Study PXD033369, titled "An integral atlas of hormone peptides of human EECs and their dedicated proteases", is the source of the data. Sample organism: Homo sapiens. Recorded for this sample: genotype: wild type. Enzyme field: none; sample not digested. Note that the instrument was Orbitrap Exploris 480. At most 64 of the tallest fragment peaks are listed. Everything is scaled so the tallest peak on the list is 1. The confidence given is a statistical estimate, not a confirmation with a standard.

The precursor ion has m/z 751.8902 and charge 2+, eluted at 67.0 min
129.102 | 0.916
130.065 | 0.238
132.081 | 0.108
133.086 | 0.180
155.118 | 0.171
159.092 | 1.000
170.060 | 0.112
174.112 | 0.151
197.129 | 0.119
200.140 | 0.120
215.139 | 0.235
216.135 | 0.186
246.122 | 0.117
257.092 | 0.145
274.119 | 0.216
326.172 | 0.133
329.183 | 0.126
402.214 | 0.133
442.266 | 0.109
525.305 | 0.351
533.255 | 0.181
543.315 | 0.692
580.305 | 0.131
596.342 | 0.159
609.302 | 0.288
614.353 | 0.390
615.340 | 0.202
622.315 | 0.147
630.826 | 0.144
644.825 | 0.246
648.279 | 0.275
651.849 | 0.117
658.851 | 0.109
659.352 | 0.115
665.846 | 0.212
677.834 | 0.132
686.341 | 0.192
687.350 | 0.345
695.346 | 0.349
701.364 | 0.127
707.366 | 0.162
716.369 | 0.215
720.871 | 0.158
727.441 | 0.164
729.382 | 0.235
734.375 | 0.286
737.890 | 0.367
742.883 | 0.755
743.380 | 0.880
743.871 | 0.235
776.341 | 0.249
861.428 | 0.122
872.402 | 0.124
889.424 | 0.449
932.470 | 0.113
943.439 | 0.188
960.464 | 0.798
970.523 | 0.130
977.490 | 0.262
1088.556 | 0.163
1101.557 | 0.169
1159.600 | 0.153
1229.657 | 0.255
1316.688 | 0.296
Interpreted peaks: 215.139: y2 | 442.266: y5 | 543.315: y6 | 727.441: y8 | 970.523: y10 | 1101.557: y11 | 402.214: b3 | 533.255: b4 | 648.279: b5 | 776.341: b6 | 960.464: b8 | 609.302: b11^2 | 644.825: b12^2 | 197.129: y2-H2O | 525.305: y6-H2O | 943.439: b8-NH3 | 932.470: a8 | 742.883: precursor-H2O^2 | 743.380: precursor-NH3^2 | 329.183: internal TVGA
Call: C(cam)KIMDQAITVGAPV (likely, 75%); C(cam)KIMDQIATVGAPV (long shot, 20%)
The peaks leave doubt about the order of one residue pair.
Observed mass: 1501.766 Da